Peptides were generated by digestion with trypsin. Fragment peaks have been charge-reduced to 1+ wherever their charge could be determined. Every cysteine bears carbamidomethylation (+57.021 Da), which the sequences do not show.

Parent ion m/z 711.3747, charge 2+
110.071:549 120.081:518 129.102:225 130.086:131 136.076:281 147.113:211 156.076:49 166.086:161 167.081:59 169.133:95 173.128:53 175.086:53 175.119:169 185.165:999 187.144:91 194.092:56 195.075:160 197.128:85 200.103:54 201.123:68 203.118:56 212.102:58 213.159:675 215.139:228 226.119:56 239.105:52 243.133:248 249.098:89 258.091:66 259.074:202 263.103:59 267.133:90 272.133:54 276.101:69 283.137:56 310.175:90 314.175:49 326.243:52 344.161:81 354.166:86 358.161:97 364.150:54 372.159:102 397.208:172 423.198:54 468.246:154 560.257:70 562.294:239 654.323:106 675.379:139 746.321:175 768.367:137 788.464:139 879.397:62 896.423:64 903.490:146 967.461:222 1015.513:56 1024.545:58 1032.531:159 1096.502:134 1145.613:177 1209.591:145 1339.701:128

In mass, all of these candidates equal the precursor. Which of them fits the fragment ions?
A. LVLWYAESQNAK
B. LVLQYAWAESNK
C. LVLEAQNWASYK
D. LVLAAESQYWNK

The answer is LVLEAQNWASYK, option C. How many b and y ions does each candidate match? 6 for A, 5 for B, 12 for C and 5 for D.

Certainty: very high, 99%
Identified fragments:
129.102  y1-18
130.086  y1-17
136.076  imm Y
147.113  y1
185.165  a2
213.159  b2
310.175  y2
326.243  b3
397.208  y3
468.246  y4
654.323  y5
768.367  y6
879.397  y7-17
896.423  y7
967.461  y8
1096.502  y9
1209.591  y10